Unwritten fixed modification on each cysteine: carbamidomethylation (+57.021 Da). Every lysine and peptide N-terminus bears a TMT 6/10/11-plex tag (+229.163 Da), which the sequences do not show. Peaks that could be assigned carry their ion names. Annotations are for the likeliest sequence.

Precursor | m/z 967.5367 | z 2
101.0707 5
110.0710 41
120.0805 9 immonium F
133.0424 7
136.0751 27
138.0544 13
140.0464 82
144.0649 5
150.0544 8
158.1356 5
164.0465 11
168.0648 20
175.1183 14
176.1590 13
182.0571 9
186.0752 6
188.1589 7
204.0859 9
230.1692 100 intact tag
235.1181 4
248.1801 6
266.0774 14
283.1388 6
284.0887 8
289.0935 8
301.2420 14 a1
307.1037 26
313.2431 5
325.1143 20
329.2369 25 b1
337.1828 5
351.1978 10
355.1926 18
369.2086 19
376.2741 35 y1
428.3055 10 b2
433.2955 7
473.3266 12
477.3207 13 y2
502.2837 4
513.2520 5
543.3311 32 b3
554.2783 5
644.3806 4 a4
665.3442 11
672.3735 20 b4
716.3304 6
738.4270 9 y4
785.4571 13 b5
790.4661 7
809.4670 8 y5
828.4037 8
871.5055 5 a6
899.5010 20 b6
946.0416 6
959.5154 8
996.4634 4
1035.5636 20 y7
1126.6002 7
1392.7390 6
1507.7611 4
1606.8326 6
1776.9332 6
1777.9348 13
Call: VVDELNPEANFTK (confidence 99%)
Chemical formula: C81[13C]8H142N18[15N]2O27
Calculated mass: 1933.0562 Da
Error: +1.3 ppm
Organism: Nematostella vectensis
Measured neutral mass: 1933.059 Da

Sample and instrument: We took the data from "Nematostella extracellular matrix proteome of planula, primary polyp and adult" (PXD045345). Sampled organism(s): Nematostella vectensis. Cleaved with trypsin. MS used: Q Exactive.